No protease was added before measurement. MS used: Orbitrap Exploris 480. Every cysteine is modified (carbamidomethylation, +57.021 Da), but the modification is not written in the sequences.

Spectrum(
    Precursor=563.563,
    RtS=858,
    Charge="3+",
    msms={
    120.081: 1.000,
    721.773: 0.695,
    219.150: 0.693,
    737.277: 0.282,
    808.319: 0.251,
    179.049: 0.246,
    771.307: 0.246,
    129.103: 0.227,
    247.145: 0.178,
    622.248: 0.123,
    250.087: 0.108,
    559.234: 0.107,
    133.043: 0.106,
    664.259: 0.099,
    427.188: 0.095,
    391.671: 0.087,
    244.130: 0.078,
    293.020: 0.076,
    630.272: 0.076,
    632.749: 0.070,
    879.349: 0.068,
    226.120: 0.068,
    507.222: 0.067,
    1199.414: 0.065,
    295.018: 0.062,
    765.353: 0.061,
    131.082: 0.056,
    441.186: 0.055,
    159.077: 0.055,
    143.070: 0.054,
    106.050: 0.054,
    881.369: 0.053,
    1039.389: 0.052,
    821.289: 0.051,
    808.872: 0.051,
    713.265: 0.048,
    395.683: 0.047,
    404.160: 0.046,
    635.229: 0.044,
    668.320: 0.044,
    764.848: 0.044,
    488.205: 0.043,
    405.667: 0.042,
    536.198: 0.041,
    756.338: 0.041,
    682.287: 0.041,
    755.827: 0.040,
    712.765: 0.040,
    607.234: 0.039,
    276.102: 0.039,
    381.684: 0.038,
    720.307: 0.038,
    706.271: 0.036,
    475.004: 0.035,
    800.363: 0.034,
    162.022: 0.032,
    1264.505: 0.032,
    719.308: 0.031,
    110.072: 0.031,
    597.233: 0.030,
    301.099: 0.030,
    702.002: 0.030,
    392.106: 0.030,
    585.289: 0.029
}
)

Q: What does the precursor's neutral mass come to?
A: Using (m/z − 1.00728) × 3, the mass is 1687.667 Da.

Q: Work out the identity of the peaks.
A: 179.049 y1; 250.087 y2; 507.222 y4; 622.248 y5; 737.277 y6; 808.319 y7; 879.349 y8; 1039.389 y9; 1199.414 y10; 664.259 y11^2; 721.773 y12^2; 771.307 y13^2; 247.145 b2; 405.667 b6^2; 881.369 b7; 441.186 b7^2; 720.307 b12^2; 755.827 b13^2; 712.765 y12-H2O^2; 713.265 y12-NH3^2; 219.150 a2; 244.130 internal-DK; 392.106 internal-CCA; 404.160 internal-DKC; 120.081 immonium F; 133.043 immonium C(cam)

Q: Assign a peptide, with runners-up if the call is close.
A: FVDKCCAADDKEAC
Certainty: 99%